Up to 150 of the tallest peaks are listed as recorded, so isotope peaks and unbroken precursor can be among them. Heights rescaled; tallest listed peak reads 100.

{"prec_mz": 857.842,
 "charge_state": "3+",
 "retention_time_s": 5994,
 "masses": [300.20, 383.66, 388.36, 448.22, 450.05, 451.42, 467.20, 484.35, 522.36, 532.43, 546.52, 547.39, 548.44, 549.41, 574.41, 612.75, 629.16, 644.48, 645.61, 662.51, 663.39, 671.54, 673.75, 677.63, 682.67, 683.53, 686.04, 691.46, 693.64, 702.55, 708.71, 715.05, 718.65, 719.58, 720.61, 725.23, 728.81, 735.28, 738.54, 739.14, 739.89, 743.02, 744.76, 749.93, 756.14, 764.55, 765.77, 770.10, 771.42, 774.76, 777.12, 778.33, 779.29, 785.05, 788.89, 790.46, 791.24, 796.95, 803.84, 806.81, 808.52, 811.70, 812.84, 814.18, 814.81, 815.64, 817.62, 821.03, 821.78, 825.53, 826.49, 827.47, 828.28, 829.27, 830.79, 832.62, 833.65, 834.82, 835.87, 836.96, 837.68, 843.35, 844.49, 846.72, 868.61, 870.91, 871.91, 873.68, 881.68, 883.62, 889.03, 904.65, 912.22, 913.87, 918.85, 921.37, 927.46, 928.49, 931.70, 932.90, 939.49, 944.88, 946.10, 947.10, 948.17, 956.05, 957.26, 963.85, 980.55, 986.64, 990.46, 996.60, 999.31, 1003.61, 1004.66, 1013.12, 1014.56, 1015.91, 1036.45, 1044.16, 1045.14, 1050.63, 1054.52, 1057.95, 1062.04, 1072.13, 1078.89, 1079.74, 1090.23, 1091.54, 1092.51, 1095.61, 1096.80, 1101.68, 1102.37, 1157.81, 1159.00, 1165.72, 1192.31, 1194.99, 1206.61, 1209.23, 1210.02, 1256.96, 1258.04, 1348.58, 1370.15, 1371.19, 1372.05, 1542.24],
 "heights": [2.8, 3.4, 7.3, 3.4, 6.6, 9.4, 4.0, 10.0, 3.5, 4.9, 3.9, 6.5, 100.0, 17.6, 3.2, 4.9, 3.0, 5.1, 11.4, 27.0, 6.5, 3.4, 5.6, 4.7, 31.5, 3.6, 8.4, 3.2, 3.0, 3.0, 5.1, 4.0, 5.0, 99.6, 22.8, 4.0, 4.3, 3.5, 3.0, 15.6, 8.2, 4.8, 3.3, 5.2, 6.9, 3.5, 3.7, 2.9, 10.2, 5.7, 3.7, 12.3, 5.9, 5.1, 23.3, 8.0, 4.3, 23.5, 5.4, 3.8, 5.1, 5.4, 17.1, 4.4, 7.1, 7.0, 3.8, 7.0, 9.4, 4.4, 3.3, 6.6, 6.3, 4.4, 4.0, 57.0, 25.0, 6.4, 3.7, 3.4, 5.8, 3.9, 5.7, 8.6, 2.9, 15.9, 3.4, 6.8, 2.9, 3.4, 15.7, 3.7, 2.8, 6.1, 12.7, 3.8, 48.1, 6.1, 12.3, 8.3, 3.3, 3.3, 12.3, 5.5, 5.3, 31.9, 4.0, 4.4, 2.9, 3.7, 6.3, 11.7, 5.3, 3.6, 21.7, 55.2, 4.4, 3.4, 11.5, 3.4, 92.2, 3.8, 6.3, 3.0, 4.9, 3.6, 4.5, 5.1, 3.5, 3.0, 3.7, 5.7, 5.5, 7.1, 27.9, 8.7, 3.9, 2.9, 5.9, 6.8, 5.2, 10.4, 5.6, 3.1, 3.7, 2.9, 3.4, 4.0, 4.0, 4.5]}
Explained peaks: 451.42 is y(1)+ | 548.44 is y(2)+ | 662.51 is y(3)+ | 719.58 is y(4)+ | 832.62 is y(5)+ | 931.70 is y(6)+ | 682.67 is y(7)++ | 739.14 is y(8)++ | 788.89 is y(9)++ | 889.03 is y(11)++ | 796.95 is y(17)+++ | 484.35 is b(5)+ | 996.60 is b(10)+ | 1095.61 is b(11)+ | 870.91 is b(14)++ | 927.46 is b(15)++ | 956.05 is b(16)++ | 549.41 is y(2)+ M+1 | 663.39 is y(3)+ M+1 | 720.61 is y(4)+ M+1 | 833.65 is y(5)+ M+1
First choice: ALGQNPTNAEVLK[+304.2071]VLGNPK[+304.2071]
Conf.: confident, 99%
Chemical formula: C102[13C]14H197N27[15N]4O33
Backbone bonds with an ion: 12 of 18
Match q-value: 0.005

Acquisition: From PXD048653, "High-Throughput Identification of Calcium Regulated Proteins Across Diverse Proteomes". The sample analysed here came from Homo sapiens. Recorded for this sample: strain: HEK293T; material: cell lysate, soluble fraction after heating; treatment: thermal gradient 42-62 °C (PISA). Enzyme: trypsin. For these measurements the instrument was Orbitrap Eclipse and fragmentation was done by CID. Low-resolution MS/MS; allow 0.5 m/z on fragment masses.